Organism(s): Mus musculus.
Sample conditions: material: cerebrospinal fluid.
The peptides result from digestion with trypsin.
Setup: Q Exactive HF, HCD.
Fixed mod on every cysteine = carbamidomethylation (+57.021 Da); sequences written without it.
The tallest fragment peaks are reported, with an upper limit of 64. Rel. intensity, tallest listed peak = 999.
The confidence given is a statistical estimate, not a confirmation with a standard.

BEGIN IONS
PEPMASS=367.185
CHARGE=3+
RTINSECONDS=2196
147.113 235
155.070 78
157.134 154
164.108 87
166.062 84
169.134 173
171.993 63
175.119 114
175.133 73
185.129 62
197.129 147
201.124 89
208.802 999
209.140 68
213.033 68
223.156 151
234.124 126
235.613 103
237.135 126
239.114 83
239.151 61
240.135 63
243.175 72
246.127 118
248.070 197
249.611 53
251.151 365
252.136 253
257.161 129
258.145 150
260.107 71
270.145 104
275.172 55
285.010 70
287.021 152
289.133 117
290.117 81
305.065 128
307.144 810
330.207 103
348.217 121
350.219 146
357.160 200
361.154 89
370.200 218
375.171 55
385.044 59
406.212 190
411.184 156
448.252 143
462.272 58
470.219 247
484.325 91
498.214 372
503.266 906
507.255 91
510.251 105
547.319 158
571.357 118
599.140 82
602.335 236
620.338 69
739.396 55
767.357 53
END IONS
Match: SCLHVPVCK, probability 0.99
PTMs: only the fixed ones; Calculated mass: 1098.5314 Da; Protein match: Properdin (Cfp, P11680); Position in protein: 449-457; Protein's organism: Mus musculus; Measured neutral mass: 1098.533 Da; Order not fixed by the main ion series: S1-C2
Matched peaks:
y1: 147.113
y2: 307.144
y3: 406.212
y4: 503.266
y4++: 252.136
y5: 602.335
y6: 739.396
y6++: 370.200
b2: 248.070
b3: 361.154
b4: 498.214
b4++: 249.611
y2-H2O: 289.133
y2-NH3: 290.117
a4: 470.219
int. LHV: 350.219
int. PVC: 357.160
int. CLH: 411.184
int. CLHV: 510.251